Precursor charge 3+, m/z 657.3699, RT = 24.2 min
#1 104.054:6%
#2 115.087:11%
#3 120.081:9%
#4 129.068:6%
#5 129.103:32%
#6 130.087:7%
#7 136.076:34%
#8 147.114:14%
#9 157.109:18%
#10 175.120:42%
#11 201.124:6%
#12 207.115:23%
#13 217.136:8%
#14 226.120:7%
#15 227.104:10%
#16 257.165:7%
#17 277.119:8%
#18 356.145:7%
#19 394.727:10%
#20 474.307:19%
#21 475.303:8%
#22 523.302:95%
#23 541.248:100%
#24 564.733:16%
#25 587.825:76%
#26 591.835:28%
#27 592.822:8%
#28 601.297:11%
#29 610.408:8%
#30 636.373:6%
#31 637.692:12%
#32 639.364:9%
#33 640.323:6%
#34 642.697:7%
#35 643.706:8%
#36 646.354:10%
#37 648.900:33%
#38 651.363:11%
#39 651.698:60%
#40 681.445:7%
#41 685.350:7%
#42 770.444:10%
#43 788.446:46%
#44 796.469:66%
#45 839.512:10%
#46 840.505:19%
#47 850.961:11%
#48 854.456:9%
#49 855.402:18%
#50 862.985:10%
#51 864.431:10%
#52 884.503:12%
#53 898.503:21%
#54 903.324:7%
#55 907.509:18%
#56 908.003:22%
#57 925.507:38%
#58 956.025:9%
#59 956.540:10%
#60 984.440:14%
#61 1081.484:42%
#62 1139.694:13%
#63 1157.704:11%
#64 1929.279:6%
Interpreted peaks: y1 = 175.120; y7 = 788.446; y7 2+ = 394.727; y9 2+ = 523.302; y10 2+ = 587.825; y15 2+ = 850.961; y16 2+ = 907.509; b5 = 610.408; b6 = 681.445; b7 = 796.469; b8 = 925.507; b10 2+ = 591.835; b13 2+ = 770.444; b15 2+ = 862.985; b16 2+ = 898.503; y1-H2O = 157.109; b15-NH3 2+ = 854.456; prec-H2O 3+ = 651.363; prec-NH3 3+ = 651.698; GA internal = 129.068; Imm-F = 120.081; y16 2+ iso1 = 908.003
Rank 1: RIQVIADETRPFLQGAR
Estimated confidence: fairly high, 90%
Alternatives: none
Chemical formula: C86H144N28O25
Mass error: +1.1 ppm
Bonds covered: 10 of 16
Source protein: Methylthioribose-1-phosphate isomerase (mtnA, A0A4P6HIL0)
Precursor neutral mass: 1969.088 Da
Stretches of unproven order: Q3-I5, T9-R10, P11-L13, Q14-G15

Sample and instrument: Cleaved with trypsin. Acquired on Orbitrap Exploris 480 with HCD.